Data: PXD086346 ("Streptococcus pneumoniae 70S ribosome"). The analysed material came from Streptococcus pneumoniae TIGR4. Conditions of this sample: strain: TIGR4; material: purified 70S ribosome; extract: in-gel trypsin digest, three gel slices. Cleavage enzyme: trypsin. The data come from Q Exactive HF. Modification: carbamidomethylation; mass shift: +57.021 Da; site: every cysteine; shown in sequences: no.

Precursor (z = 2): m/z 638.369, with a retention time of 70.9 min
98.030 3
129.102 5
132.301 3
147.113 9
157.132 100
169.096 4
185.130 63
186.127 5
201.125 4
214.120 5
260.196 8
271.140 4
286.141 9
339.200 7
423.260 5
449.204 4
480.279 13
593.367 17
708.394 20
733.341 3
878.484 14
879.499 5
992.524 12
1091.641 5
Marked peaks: y1 147.113; y2 260.196; y3 423.260; y4 480.279; y5 593.367; y6 708.394; y8 878.484; y9 992.524; b2 185.130; y1-H2O 129.102; a2 157.132; VN internal 214.120; VNG internal 271.140; GID internal 286.141; DLGY internal 449.204
Peptide: AIVNGIDLGYIK
Probability: 99%
Modifications: none
Chemical formula: C59H98N14O17
Share of listed intensity explained: 88%
Bond coverage: 9 of 11
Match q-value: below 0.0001
Source protein: Ribonuclease J (rnj, A0A0H2UN05)
Residues: 263-274
Taxon: Streptococcus pneumoniae
Precursor neutral mass: 1274.723 Da
Order not fixed by the main ion series: A1-I2, G5-I6